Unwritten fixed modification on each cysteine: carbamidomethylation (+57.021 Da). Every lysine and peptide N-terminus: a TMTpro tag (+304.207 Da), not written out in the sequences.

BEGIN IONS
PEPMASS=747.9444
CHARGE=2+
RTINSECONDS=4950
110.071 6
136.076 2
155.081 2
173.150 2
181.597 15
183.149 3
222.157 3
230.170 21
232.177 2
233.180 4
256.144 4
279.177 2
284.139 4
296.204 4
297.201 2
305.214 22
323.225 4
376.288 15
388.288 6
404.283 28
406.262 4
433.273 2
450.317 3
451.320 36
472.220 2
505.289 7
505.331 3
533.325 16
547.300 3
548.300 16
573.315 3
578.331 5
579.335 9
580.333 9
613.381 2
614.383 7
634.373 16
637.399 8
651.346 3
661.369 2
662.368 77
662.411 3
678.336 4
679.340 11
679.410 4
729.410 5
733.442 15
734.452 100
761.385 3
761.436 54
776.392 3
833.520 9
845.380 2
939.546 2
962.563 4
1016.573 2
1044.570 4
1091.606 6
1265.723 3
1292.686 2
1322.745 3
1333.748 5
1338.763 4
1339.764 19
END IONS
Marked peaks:
| m/z | ion |
|---|---|
| 734.452 | y3 |
| 662.368 | b3 |
| 761.436 | b4 |
| 451.320 | y1 |
| 404.283 | b1 |
| 305.214 | cleaved tag |
| 533.325 | b2 |
| 634.373 | a3 |
| 376.288 | a1 |
| 733.442 | a4 |
| 833.520 | y4 |
| 637.399 | y2 |
| 1091.606 | y6 |
| 962.563 | y5 |
| 1044.570 | b6 |
| 284.139 | int. PW |
| 256.144 | int. PW-CO |
| 505.331 | a2 |
| 1016.573 | a6 |
Rank 1: VEEVPWK
Conf.: 0.99
Formula: C58[13C]14H113N11[15N]4O18
Monoisotopic mass: 1493.8739 Da
Mass error: +0.2 ppm
Backbone bonds with an ion: 6 of 6
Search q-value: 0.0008
Protein: Uricase (Uox, P25688)
Protein positions: 112-118
Species: Mus musculus

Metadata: The sample analysed here came from Mus musculus. The digestion used trypsin. Instrument: Orbitrap Eclipse (fragmentation by HCD).